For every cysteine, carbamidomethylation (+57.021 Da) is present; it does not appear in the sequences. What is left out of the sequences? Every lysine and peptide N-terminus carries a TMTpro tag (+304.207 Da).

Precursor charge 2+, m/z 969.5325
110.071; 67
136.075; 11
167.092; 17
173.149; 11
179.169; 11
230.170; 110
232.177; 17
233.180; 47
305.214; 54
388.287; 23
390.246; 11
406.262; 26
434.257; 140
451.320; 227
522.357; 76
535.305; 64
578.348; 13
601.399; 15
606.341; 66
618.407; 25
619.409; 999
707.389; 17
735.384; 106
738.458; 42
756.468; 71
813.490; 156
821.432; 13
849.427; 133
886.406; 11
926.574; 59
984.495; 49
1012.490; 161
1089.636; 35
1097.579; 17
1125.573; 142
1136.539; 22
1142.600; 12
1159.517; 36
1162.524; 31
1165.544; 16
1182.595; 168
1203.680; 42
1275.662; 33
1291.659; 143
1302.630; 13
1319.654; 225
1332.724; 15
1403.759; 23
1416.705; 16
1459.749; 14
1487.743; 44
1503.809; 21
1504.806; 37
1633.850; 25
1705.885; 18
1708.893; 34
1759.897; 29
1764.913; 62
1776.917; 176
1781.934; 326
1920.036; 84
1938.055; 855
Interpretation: ETAENYLGHPAK
Match confidence: 99%
Molecular formula: C74[13C]14H138N18[15N]4O26; Calculated mass: 1937.0504 Da; Precursor mass error: +0.0 ppm; Explained intensity: 78%; Backbone bonds with an ion: 11 of 11; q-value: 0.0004; Protein: Stress-70 protein, mitochondrial (LOC103051062, A0A9F2WH82); Protein positions: 170-181; Protein's organism: Python bivittatus; Precursor neutral mass: 1937.050 Da; Order not fixed by the main ion series: none
What each peak is:
110.071; 67 (imm(H))
136.075; 11 (imm(Y))
167.092; 17 (n/a)
173.149; 11 (n/a)
179.169; 11 (n/a)
230.170; 110 (n/a)
232.177; 17 (n/a)
233.180; 47 (n/a)
305.214; 54 (whole tag)
388.287; 23 (n/a)
390.246; 11 (n/a)
406.262; 26 (a1+)
434.257; 140 (b1+)
451.320; 227 (y1+)
522.357; 76 (y2+)
535.305; 64 (b2+)
578.348; 13 (a3+)
601.399; 15 (y3-H2O+)
606.341; 66 (b3+)
618.407; 25 (n/a)
619.409; 999 (y3+)
707.389; 17 (a4+)
735.384; 106 (b4+)
738.458; 42 (y4-H2O+)
756.468; 71 (y4+)
813.490; 156 (y5+)
821.432; 13 (a5+)
849.427; 133 (b5+)
886.406; 11 (n/a)
926.574; 59 (y6+)
984.495; 49 (a6+)
1012.490; 161 (b6+)
1089.636; 35 (y7+)
1097.579; 17 (a7+)
1125.573; 142 (b7+)
1136.539; 22 (n/a)
1142.600; 12 (n/a)
1159.517; 36 (n/a)
1162.524; 31 (n/a)
1165.544; 16 (n/a)
1182.595; 168 (b8+)
1203.680; 42 (y8+)
1275.662; 33 (n/a)
1291.659; 143 (a9+)
1302.630; 13 (b9-NH3+)
1319.654; 225 (b9+)
1332.724; 15 (y9+)
1403.759; 23 (y10+)
1416.705; 16 (b10+)
1459.749; 14 (a11+)
1487.743; 44 (b11+)
1503.809; 21 (n/a)
1504.806; 37 (y11+)
1633.850; 25 (n/a)
1705.885; 18 (n/a)
1708.893; 34 (n/a)
1759.897; 29 (n/a)
1764.913; 62 (n/a)
1776.917; 176 (n/a)
1781.934; 326 (n/a)
1920.036; 84 (n/a)
1938.055; 855 (precursor+)

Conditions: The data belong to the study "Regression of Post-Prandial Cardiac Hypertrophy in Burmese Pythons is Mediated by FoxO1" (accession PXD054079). The biological material was derived from Python bivittatus. Recorded for this sample: material: heart ventricle tissue; mixed: pooled feeding timepoints (TMT multiplex). The proteins had been digested by trypsin. The measurements were made on Q Exactive HF-X. Multiply charged fragments may be listed at their singly charged m/z, since the data were charge-deconvoluted.